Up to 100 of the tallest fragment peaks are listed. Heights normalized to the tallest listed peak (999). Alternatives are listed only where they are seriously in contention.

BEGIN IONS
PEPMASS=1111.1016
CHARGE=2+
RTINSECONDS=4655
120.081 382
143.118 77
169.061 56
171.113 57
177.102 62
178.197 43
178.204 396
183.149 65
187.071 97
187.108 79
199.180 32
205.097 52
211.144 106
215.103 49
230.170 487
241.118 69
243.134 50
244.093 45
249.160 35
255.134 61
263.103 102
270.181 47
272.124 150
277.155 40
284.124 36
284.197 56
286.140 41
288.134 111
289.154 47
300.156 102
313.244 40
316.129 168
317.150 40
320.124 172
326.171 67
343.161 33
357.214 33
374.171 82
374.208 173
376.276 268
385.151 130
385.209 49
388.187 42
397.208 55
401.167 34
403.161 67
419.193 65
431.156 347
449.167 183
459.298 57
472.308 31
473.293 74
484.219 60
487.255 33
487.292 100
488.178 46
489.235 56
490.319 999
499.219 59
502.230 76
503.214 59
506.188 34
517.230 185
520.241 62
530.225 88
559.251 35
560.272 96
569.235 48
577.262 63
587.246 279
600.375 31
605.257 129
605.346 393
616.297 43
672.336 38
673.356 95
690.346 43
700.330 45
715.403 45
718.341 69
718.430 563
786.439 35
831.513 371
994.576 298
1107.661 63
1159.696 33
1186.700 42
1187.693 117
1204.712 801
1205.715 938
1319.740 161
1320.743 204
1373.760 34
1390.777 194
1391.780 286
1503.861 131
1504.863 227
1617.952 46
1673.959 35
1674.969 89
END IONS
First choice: EGFDVGIIADPLYILDNK[TMT6plex]
Match probability: 0.99
Close rivals: none found
Error: +0.3 ppm
Share of listed intensity explained: 80%
Cleavages seen: 15 of 17
Protein: Long-chain fatty acid transport protein 5 (Slc27a5, Q4LDG0)
Residues: 650-667
Species: Mus musculus
Neutral mass: 2220.189 Da
Fragment assignments: 376.276 y1, 490.319 y2, 605.346 y3, 718.430 y4, 831.513 y5, 994.576 y6, 1107.661 y7, 1204.712 y8, 1319.740 y9, 1390.777 y10, 1503.861 y11, 1673.959 y13, 187.071 b2, 449.167 b4, 605.257 b6, 718.341 b7, 472.308 y2-H2O, 473.293 y2-NH3, 1186.700 y8-H2O, 1187.693 y8-NH3, 1373.760 y10-NH3, 169.061 b2-H2O, 316.129 b3-H2O, 431.156 b4-H2O, 530.225 b5-H2O, 587.246 b6-H2O, 700.330 b7-H2O, 577.262 a6, 690.346 a7, 143.118 int GI-CO, 171.113 int GI, 177.102 int GF-CO, 183.149 int PL-CO, 187.108 int DV-CO, 205.097 int GF, 211.144 int PL, 215.103 int DV, 249.160 int LY-CO, 263.103 int FD, 270.181 int VGI, 272.124 int DVG, 277.155 int LY, 284.124 int ADP, 284.197 int GII, 300.156 int IAD, 320.124 int GFD, 326.171 int DPL, 343.161 int LDN, 374.208 int PLY, 385.209 int DVGI, 397.208 int IADP, 419.193 int GFDV, 487.292 int PLYI, 489.235 int DPLY, 600.375 int PLYIL, 715.403 int PLYILD, 120.081 immonium F, 230.170 tag ion, 1205.715 y8 iso1, 1320.743 y9 iso1, 1391.780 y10 iso1, 1504.863 y11 iso1

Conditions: Sample organism: Mus musculus. Sample conditions: run type: fraction series; material: liver; genotype: Hlcs floxed; time: 24 h fasted; tmt mix: eGFP-injected control and iCre-injected Hlcs liver knockout; fraction: 2. The digesting enzyme was trypsin. Instrument = Orbitrap Fusion Lumos; fragmentation = HCD.